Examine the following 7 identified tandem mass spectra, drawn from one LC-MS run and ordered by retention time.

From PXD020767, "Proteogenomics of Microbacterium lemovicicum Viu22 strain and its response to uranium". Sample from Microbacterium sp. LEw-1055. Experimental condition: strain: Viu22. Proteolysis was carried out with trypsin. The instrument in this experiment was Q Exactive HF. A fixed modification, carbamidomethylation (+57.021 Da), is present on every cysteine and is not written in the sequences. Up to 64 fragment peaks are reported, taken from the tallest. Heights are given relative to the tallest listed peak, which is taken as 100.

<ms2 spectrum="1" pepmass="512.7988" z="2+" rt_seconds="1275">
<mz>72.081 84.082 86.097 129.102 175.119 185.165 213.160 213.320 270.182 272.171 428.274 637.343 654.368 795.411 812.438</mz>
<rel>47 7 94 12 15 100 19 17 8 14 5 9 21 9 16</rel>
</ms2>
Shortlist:
#1 VIGTPERPR, 99%
Modifications: none
Error: +0.5 ppm
Identified fragments: [(72.081, "immonium V"), (86.097, "immonium L/I"), (175.119, "y(1)"), (185.165, "a(2)"), (213.160, "b(2)"), (270.182, "b(3)"), (272.171, "y(2)"), (428.274, "y(3)"), (637.343, "y(5)-NH3"), (654.368, "y(5)"), (795.411, "y(7)-NH3"), (812.438, "y(7)")]

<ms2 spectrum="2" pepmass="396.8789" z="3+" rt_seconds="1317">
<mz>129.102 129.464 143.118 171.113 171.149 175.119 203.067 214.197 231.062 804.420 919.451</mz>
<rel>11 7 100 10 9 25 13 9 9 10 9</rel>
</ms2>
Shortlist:
#1 AVVDDDTAVKR, 90%
Modifications: none
Error: +0.2 ppm
Identified fragments: [(143.118, "a(2)"), (171.113, "b(2)"), (175.119, "y(1)"), (203.067, "internal DD-CO"), (231.062, "internal DD"), (804.420, "y(7)"), (919.451, "y(8)")]

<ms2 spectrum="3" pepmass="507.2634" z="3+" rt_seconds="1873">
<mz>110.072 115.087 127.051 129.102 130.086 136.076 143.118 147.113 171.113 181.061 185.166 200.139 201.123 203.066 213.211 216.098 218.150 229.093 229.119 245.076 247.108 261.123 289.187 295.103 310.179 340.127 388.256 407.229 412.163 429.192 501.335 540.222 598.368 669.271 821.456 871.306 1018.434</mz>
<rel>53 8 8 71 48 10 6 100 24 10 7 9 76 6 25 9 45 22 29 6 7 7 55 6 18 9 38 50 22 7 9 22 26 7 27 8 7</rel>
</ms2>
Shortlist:
#1 VEEGGNLANKTPYK, 90%
Modifications: none
Error: +0.4 ppm
Identified fragments: [(129.102, "y(1)-H2O"), (130.086, "y(1)-NH3"), (136.076, "immonium Y"), (147.113, "y(1)"), (201.123, "a(2)"), (229.093, "internal GGN"), (229.119, "b(2)"), (310.179, "y(2)"), (407.229, "y(3)"), (821.456, "y(7)")]

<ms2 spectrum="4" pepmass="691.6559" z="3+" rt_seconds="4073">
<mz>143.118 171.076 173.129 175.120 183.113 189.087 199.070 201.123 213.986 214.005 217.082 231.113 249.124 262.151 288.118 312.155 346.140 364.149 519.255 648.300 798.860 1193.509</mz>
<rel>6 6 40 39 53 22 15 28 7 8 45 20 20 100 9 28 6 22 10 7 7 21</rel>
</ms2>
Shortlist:
#1 ISEFTDAVGDAYREQESR, 90%
Modifications: none
Error: +0.6 ppm
Identified fragments: [(173.129, "a(2)"), (175.120, "y(1)"), (183.113, "b(2)-H2O"), (189.087, "internal SE-CO"), (201.123, "b(2)"), (217.082, "internal SE"), (231.113, "internal FT-H2O"), (249.124, "internal FT"), (262.151, "y(2)"), (288.118, "internal TDA"), (312.155, "b(3)-H2O"), (346.140, "internal SEF-H2O"), (364.149, "internal SEF"), (519.255, "y(4)"), (648.300, "y(5)"), (798.860, "y(14)++"), (1193.509, "y(10)-NH3")]

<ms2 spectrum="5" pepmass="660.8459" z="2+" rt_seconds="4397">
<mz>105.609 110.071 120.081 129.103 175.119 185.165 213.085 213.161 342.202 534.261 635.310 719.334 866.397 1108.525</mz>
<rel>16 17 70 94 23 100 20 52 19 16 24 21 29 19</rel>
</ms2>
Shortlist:
#1 IVELFSEEGAAR, 90%
Modifications: none
Error: +3.9 ppm
Identified fragments: [(120.081, "immonium F"), (175.119, "y(1)"), (185.165, "a(2)"), (213.161, "b(2)"), (342.202, "b(3)"), (719.334, "y(7)"), (866.397, "y(8)"), (1108.525, "y(10)")]

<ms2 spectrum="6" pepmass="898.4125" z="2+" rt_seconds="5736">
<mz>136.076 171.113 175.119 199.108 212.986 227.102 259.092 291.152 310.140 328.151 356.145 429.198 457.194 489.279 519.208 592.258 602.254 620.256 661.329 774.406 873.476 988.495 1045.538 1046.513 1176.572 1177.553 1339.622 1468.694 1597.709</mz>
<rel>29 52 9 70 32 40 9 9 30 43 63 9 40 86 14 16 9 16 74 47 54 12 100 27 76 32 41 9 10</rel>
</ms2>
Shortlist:
#1 TPEEYMGDVIGDLNSR, 99%
Modifications: none
Error: +0.6 ppm
Identified fragments: [(136.076, "immonium Y"), (171.113, "a(2)"), (175.119, "y(1)"), (199.108, "b(2)"), (227.102, "internal PE"), (259.092, "internal EE"), (310.140, "b(3)-H2O"), (328.151, "b(3)"), (356.145, "internal PEE"), (429.198, "a(4)"), (457.194, "b(4)"), (489.279, "y(4)"), (519.208, "internal PEEY"), (592.258, "a(5)"), (602.254, "b(5)-H2O"), (620.256, "b(5)"), (661.329, "y(6)"), (774.406, "y(7)"), (873.476, "y(8)"), (988.495, "y(9)"), (1045.538, "y(10)"), (1176.572, "y(11)"), (1339.622, "y(12)"), (1468.694, "y(13)"), (1597.709, "y(14)")]

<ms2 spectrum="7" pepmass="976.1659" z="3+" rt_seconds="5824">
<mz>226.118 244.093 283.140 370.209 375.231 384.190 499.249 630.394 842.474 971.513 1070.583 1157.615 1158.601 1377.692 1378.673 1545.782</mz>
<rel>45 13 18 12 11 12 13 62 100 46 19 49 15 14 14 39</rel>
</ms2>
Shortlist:
#1 AALNEITPANTVGEPAGYSVEPDGVVSLR, 90%
Modifications: none
Error: +1.3 ppm
Identified fragments: [(226.118, "internal PAG"), (244.093, "internal NE"), (283.140, "internal PAN"), (370.209, "b(4)"), (375.231, "y(3)"), (384.190, "internal TPAN"), (499.249, "b(5)"), (630.394, "y(6)"), (842.474, "y(8)"), (971.513, "y(9)"), (1070.583, "y(10)"), (1157.615, "y(11)"), (1377.692, "y(13)"), (1545.782, "y(15)")]